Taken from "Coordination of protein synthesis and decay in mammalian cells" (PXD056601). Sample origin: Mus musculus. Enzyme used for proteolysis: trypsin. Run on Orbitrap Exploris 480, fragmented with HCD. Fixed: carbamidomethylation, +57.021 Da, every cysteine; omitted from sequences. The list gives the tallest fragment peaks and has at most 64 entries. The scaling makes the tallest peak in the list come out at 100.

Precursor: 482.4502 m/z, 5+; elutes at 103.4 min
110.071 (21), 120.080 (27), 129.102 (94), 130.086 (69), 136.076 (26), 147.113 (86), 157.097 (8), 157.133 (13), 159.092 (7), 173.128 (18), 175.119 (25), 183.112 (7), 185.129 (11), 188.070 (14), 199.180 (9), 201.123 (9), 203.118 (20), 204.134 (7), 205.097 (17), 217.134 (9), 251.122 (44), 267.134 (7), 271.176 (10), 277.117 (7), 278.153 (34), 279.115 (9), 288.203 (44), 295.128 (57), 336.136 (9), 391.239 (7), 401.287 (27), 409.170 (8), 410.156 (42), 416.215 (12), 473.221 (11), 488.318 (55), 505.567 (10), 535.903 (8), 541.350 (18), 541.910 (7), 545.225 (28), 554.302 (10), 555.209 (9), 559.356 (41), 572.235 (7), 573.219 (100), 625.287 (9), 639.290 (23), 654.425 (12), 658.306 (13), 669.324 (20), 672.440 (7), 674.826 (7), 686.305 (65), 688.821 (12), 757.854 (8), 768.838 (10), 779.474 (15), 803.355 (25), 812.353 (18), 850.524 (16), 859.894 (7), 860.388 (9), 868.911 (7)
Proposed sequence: VGTTEKEHEEHVCSILASLLR (very high, 99%)
Elemental formula: C102H170N30O35S
Monoisotopic mass: 2407.2166 Da
Error: -0.8 ppm
Explained intensity: 34%
Backbone bonds with an ion: 11 of 20
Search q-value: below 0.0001
Protein match: Beta-catenin-like protein 1 (Ctnnbl1, Q9CWL8)
Position in protein: 396-416
Organism: Mus musculus
Measured neutral mass: 2407.215 Da
Labelled peaks: 110.071: imm H, 129.102: a2+, 157.097: b2+, 175.119: y1+, 271.176: y2-NH3+, 288.203: y2+, 401.287: y3+, 488.318: y4+, 541.350: y5-H2O+, 541.910: b14+++, 559.356: y5+, 639.290: b11++, 654.425: y6-H2O+, 672.440: y6+, 688.821: b12++, 768.838: b13++, 803.355: b14-H2O++, 812.353: b14++, 859.894: b15-H2O++, 860.388: b15-NH3++